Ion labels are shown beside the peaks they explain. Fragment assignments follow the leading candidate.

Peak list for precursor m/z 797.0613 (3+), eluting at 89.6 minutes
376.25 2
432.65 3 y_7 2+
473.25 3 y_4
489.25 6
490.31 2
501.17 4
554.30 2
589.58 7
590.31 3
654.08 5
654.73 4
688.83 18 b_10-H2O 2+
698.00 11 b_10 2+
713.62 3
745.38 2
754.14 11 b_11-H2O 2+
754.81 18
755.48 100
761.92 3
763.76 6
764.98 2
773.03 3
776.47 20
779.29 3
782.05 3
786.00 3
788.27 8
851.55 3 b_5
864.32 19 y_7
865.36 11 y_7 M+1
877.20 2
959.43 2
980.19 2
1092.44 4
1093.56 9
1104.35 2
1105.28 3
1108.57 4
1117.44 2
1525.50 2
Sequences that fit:
#1 [TMT6plex]-ELYESQQAESMPFFQGLR (prob. 60%)

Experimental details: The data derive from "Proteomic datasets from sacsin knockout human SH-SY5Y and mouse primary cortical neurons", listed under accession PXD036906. Source species: Mus musculus. The protease here was trypsin. Ions fragmented via CID. Low-resolution MS/MS; allow 0.5 m/z on fragment masses.